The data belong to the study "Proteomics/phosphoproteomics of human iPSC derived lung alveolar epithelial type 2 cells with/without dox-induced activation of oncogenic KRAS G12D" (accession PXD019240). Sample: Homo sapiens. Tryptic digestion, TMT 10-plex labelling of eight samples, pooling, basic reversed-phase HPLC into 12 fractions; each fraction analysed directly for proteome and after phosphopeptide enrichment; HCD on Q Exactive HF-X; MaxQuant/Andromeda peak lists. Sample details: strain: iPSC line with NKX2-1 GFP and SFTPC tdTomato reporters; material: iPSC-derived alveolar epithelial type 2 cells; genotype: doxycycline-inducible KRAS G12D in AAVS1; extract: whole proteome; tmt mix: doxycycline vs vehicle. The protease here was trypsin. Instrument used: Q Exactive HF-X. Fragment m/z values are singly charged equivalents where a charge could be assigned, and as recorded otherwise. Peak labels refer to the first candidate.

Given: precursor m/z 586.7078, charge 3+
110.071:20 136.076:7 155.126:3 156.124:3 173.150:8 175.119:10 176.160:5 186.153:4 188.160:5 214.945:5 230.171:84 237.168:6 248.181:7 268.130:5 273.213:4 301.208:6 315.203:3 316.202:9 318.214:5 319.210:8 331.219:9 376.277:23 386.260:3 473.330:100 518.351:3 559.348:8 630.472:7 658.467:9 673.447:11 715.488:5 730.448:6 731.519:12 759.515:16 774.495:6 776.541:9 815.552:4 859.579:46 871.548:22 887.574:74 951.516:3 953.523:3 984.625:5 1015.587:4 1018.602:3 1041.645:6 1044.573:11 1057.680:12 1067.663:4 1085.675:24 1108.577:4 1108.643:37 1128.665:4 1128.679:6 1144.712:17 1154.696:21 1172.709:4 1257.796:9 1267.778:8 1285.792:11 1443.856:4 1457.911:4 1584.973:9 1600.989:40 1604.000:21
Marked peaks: 230.171 -> tag ion, 237.168 -> y2^2, 273.213 -> a1, 301.208 -> b1, 376.277 -> y1, 473.330 -> y2, 630.472 -> a2, 658.467 -> b2, 673.447 -> y4, 731.519 -> a3, 759.515 -> b3, 774.495 -> y5, 859.579 -> a4, 871.548 -> y6, 887.574 -> b4, 984.625 -> b5, 1057.680 -> a6, 1067.663 -> b6-H2O, 1085.675 -> b6, 1144.712 -> a7, 1154.696 -> b7-H2O, 1172.709 -> b7, 1257.796 -> a8, 1267.778 -> b8-H2O, 1285.792 -> b8, 1457.911 -> y9
Interpretation: (tmt)-AK(tmt)TQPTSLPK(tmt), 99%
Modifications: a TMT 6/10/11-plex tag on the N-terminus, a TMT 6/10/11-plex tag on K2 and a TMT 6/10/11-plex tag on K10
Theoretical neutral mass: 1757.1020 Da
Mass error: -0.2 ppm
Explained intensity: 64%
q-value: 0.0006
Source protein: Microtubule-associated protein 4 (MAP4, P27816)
Protein's organism: Homo sapiens
Observed mass: 1757.102 Da